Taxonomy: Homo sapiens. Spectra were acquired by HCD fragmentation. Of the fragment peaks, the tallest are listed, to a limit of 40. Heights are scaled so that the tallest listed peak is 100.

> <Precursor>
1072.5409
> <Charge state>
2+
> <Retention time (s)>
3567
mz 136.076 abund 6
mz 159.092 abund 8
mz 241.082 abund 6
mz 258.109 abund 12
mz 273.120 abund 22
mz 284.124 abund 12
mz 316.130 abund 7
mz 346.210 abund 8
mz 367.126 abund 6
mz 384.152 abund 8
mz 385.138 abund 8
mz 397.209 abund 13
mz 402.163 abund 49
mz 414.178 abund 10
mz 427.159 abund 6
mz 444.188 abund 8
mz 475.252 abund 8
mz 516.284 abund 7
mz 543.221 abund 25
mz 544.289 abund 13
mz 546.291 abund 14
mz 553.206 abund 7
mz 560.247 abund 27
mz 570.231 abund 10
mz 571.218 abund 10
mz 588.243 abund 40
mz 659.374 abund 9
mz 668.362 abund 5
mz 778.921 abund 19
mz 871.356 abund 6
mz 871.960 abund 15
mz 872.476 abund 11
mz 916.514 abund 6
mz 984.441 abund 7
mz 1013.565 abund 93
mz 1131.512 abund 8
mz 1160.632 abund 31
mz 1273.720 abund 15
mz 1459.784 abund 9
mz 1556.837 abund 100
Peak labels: 346.210 y3 +AQK; 475.252 y4 +E; 546.291 y5 +A; 659.374 y6 +L; 916.514 y9 +GSL; 1013.565 y10 +P; 1160.632 y11 +F; 1273.720 y12 +L; 1459.784 y14 +GE; 1556.837 y15 +P; 778.921 y15^2; 871.960 y16^2 +W; 273.120 b3 +SGQ; 402.163 b4 +E; 588.243 b5 +W; 871.356 b8 +PGE; 984.441 b9 +L; 1131.512 b10 +F; 384.152 b4-H2O; 385.138 b4-NH3; 570.231 b5-H2O; 571.218 b5-NH3; 560.247 a5; 258.109 int(QE); 284.124 int(PGE); 316.130 int(EW); 397.209 int(PGEL); 444.188 int(QEW); 159.092 W immonium
Shortlist: {"SGQEWPGELFPGSLLAEAQK": "near certain, 99%"}
Elemental formula: C97H146N24O31; Precursor mass error: +4.0 ppm; Matched intensity: 85%; Order taken from the database: S1-Q3, G7-E8, G12-L14, A18-K20